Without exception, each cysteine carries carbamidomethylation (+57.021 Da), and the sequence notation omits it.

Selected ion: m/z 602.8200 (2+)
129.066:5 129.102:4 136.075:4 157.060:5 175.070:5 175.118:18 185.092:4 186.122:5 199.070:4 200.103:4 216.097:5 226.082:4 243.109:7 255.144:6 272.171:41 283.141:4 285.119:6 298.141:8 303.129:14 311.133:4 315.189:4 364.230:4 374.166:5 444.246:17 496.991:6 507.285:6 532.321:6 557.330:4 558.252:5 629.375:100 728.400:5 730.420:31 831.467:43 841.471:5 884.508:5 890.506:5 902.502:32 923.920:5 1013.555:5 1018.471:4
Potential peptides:
1. SSQATTPFLPR: 99%
Molecular formula: C53H85N15O17; Calculated monoisotopic mass: 1203.6248 Da; Error: +0.5 ppm; Explained intensity: 73%; Organism: Homo sapiens; Neutral mass: 1203.625 Da
Ions assigned:
175.118 → y1
272.171 → y2
532.321 → y4
629.375 → y5
315.189 → y5++
730.420 → y6
831.467 → y7
902.502 → y8
175.070 → b2
303.129 → b3
374.166 → b4
255.144 → y2-NH3
157.060 → b2-H2O
285.119 → b3-H2O
558.252 → b6-H2O
200.103 → int(QA)
216.097 → int(SQ)

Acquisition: The specimen is from Homo sapiens. Dissociation method: HCD.